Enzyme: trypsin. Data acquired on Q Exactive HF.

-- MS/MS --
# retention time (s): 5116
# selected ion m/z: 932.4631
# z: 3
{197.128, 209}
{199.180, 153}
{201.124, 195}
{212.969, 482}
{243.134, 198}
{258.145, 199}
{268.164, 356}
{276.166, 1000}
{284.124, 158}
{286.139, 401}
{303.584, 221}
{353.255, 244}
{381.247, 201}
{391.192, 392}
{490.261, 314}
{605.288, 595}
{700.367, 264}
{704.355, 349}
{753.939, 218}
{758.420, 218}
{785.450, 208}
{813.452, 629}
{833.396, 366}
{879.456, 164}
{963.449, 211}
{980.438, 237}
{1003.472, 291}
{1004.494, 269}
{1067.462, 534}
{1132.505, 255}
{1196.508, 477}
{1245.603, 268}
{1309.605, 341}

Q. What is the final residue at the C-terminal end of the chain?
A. R, that is, arginine.

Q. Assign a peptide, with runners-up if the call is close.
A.
1) EGVFPGLIPVLNSYLESM[+15.9949]EVDVDTR: 0.99

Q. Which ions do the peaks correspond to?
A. y2+ = 276.166, y3+ = 391.192, y4+ = 490.261, y5+ = 605.288, y6+ = 704.355, y7+ = 833.396, y8+ = 980.438, y9+ = 1067.462, y10+ = 1196.508, y11+ = 1309.605, b3+ = 286.139, b7+ = 700.367, b8+ = 813.452, y9-CH4SO+ = 1003.472, y10-CH4SO+ = 1132.505, a3+ = 258.145, a8+ = 785.450, int. PV = 197.128, int. LE = 243.134, int. PGL = 268.164, int. PGLI = 381.247

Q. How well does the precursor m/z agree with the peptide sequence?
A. Error -2.2 ppm vs. calculated m/z 932.4651.

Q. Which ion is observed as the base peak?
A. The ion y2+ accounts for m/z 276.166: the last 2 residues (TR), charge 1+.

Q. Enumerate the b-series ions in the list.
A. b3, b7 and b8.